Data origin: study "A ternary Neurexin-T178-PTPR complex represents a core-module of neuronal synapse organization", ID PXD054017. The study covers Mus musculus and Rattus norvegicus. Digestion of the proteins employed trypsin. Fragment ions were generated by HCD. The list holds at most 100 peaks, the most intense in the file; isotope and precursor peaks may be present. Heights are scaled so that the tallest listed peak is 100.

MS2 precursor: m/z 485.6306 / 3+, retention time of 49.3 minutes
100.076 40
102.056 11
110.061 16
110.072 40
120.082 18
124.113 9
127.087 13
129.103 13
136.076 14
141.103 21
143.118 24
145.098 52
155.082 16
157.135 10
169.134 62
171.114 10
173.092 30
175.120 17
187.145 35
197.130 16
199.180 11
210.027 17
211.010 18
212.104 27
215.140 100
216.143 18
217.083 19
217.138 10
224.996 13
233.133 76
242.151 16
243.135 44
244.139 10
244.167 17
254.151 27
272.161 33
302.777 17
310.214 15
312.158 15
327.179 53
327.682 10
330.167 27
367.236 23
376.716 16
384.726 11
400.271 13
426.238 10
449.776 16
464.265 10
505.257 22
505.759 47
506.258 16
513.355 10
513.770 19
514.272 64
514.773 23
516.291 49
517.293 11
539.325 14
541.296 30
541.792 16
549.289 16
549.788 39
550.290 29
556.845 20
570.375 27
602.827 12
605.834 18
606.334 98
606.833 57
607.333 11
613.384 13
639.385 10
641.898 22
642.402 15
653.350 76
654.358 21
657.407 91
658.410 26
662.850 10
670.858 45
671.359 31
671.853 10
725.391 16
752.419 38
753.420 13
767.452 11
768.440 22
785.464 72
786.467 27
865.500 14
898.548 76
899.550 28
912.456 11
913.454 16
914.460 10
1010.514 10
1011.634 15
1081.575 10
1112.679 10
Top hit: ATGLTILQSGIRPK
How sure: 99%
Modifications: none | Elemental formula: C64H115N19O19 | Calculated mass: 1453.8617 Da | Error: +5.7 ppm | Bond coverage: 11 of 13
Peak identities: 129.10 y1-H2O; 145.10 a2; 155.08 b2-H2O; 173.09 b2; 212.10 b3-H2O; 244.17 y2; 254.15 internal TGL-H2O; 272.16 internal TGL; 384.73 y7-NH3²⁺; 400.27 y3; 426.24 b5-H2O; 449.78 y8²⁺; 513.36 y4; 539.33 b6-H2O; 556.85 y10²⁺; 570.38 y5; 613.38 y11²⁺; 641.90 y12²⁺; 642.40 y12²⁺ isotope; 657.41 y6; 658.41 y6 isotope; 767.45 y7-H2O; 768.44 y7-NH3; 785.46 y7; 786.47 y7 isotope; 898.55 y8; 899.55 y8 isotope; 1011.63 y9; 1112.68 y10